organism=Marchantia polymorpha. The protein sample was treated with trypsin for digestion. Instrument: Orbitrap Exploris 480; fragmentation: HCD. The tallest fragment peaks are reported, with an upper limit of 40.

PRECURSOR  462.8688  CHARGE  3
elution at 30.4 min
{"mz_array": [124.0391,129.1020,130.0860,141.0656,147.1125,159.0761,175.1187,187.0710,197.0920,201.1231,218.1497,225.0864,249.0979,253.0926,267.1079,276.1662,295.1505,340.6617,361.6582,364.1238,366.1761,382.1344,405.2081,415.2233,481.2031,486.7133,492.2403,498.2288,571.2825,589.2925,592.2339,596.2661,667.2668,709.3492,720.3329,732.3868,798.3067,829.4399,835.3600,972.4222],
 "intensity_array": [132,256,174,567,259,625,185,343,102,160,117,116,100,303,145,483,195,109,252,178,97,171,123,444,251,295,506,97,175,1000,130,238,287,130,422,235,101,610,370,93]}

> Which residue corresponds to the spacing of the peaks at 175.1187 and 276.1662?
Delta = 101.0475; match: threonine (T) (residue mass 101.0477).

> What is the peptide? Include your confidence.
GEVEHDMPSETR
Probability correct: 99%

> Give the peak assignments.
589.2925 is y(5); 159.0761 is a(2); 492.2403 is y(4); 276.1662 is y(2); 720.3329 is y(6); 835.3600 is y(7); 187.0710 is b(2); 253.0926 is int HD; 486.7133 is y(8)^2; 667.2668 is b(6); 481.2031 is int VEHD; 295.1505 is y(5)^2; 175.1187 is y(1); 364.1238 is int EHD-H2O; 571.2825 is y(5)-H2O; 382.1344 is int EHD; 267.1079 is int EH; 405.2081 is y(3); 798.3067 is b(7); 249.0979 is int EH-H2O; 366.1761 is int VEH; 972.4222 is y(8)

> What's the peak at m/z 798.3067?
That's b(7) at m/z 798.3067, in other words the first 7 residues (GEVEHDM), charge 1+.

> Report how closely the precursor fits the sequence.
m/z (calc) = 462.8700; error = -2.6 ppm.

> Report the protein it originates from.
RCK N-terminal domain-containing protein (MARPO_0055s0072, A0A2R6WVD4), residues 539 to 550.